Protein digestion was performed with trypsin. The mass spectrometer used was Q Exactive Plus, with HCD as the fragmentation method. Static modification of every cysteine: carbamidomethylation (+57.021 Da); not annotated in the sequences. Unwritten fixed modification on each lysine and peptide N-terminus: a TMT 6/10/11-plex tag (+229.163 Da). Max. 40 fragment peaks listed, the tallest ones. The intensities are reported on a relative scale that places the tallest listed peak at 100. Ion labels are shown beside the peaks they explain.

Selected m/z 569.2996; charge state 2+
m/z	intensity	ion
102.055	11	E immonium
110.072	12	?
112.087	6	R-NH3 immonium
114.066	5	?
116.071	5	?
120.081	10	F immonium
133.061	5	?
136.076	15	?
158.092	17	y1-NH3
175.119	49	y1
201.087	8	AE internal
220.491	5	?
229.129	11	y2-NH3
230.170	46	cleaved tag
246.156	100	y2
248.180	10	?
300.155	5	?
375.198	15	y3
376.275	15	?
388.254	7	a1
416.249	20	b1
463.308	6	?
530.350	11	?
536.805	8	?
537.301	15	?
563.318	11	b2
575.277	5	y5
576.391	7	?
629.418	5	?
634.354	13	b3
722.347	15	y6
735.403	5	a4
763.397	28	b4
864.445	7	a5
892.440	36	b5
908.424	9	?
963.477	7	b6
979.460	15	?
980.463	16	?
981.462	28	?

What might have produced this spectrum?
1. WFAEEAR, 0.99

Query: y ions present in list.
y1, y2, y3, y5 and y6.

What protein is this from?
NAD-dependent succinate-semialdehyde dehydrogenase (E8L03_14015, A0ABX6NP13), residues 126 to 132; number of other genes with the same peptide: 3.